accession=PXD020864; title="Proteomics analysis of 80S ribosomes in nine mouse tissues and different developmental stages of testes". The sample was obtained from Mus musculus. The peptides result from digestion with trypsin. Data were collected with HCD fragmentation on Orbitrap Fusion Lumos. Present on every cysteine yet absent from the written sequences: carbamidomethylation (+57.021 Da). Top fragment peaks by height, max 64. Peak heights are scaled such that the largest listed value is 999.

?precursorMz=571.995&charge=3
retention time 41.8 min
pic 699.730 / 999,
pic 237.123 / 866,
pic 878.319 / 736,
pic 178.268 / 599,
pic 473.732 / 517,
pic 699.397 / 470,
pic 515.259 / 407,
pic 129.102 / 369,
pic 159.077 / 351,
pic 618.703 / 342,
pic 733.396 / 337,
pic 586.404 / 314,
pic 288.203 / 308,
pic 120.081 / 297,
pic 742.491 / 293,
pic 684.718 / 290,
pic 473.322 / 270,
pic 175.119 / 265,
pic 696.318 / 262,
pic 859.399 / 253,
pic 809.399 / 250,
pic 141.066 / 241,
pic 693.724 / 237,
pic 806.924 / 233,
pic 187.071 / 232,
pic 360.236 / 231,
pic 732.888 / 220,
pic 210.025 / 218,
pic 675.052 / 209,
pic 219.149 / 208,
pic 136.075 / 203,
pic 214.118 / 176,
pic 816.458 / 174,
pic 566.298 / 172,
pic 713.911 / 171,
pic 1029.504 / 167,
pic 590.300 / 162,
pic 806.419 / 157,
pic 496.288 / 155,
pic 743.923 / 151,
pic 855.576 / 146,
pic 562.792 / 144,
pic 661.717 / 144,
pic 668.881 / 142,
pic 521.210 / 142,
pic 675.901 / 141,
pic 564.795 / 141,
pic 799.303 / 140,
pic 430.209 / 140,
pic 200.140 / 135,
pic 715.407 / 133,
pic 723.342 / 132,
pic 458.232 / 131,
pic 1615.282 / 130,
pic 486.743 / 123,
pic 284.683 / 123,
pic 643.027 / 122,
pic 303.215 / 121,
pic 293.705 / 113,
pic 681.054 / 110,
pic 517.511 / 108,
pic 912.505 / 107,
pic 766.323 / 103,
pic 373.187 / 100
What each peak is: 175.12 is y1 +R | 303.22 is y2 +K | 360.24 is y3 +G | 473.32 is y4 +L | 586.40 is y5 +L | 293.71 is y5++ | 742.49 is y7 +GV | 855.58 is y8 +L | 743.92 is y13++ | 496.29 is y13+++ | 859.40 is b7 | 430.21 is b7++ | 486.74 is b8++ +L | 1029.50 is b9 +G | 515.26 is b9++ | 564.80 is b10++ +V | 668.88 is b12-H2O++ | 200.14 is a2
Peptide: NLHHEVELGVLLGKR
How sure: confident
Other contenders: n/a
Mods: none | Molecular formula: C76H128N24O21 | Cleavages seen: 9 of 14 | Protein: Oxaloacetate tautomerase FAHD1, mitochondrial (Fahd1, Q8R0F8) | Protein's organism: Mus musculus